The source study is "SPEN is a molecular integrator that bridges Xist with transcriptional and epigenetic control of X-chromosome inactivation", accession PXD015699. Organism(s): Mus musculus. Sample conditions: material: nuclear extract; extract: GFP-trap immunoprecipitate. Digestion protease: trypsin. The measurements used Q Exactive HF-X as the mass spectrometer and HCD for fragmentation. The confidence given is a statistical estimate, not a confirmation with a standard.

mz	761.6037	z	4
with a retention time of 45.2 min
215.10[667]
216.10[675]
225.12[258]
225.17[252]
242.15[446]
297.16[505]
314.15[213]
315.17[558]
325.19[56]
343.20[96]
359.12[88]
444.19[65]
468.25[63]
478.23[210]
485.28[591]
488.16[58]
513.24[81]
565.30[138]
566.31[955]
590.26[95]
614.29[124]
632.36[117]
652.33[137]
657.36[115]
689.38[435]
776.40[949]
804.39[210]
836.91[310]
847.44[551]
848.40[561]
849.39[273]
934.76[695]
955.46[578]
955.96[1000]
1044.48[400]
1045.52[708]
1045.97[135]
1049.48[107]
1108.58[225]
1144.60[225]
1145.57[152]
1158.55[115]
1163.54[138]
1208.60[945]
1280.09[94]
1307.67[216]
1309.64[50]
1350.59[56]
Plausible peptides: {"LQNEDENIFHMASPTERNHQSPSFSK": "strong, 90%"}
Chemical formula: C129H195N39O45S | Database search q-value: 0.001 | Protein match: BCLAF1 and THRAP3 family member 3 (Bclaf3, A2AG58) | Taxon: Mus musculus | Neutral mass: 3042.386 Da
Peak labels:
468.25: y4+
565.30: y5+
652.33: y6+
836.91: y15++
1044.48: y18++
1280.09: y22++
934.76: y24+++
242.15: b2+
225.12: b2-NH3+